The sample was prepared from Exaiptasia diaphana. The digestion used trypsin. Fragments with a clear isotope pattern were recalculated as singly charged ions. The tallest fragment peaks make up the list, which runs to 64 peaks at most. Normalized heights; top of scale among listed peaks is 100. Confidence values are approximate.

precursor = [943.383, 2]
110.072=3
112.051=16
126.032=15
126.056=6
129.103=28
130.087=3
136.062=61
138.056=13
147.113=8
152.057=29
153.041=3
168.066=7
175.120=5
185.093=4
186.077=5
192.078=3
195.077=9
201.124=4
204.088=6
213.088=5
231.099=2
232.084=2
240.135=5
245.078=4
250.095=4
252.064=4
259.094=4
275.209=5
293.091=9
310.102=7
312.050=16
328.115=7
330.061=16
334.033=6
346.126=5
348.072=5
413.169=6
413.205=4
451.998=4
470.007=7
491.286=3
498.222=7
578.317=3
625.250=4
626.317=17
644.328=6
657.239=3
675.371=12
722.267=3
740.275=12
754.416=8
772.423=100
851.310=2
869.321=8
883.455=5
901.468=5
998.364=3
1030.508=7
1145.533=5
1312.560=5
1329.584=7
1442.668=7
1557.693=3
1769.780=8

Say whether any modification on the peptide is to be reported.
The answer is yes: phosphorylation on S5.

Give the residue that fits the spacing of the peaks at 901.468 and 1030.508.
The gap is 129.040, which matches glutamate (E), residue mass 129.043.

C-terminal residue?
It is lysine (K).

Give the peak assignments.
147.113 = y1, 275.209 = y2, 491.286 = y4, 578.317 = y5, 675.371 = y6, 772.423 = y7, 901.468 = y8, 1030.508 = y9, 1145.533 = y10, 231.099 = b2, 346.126 = b3, 129.103 = y1-H2O, 130.087 = y1-NH3, 754.416 = y7-H2O, 883.455 = y8-H2O, 1329.584 = y12-H3PO4, 1442.668 = y13-H3PO4, 1557.693 = y14-H3PO4, 213.088 = b2-H2O, 328.115 = b3-H2O, 498.222 = int(PPSSE), 626.317 = int(PPSSEK)

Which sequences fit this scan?
#1 ETDIS(+79.97)DDEEPPSSEKK (near certain, 99%)

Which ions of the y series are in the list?
y1, y2, y4, y5, y6, y7, y8, y9 and y10.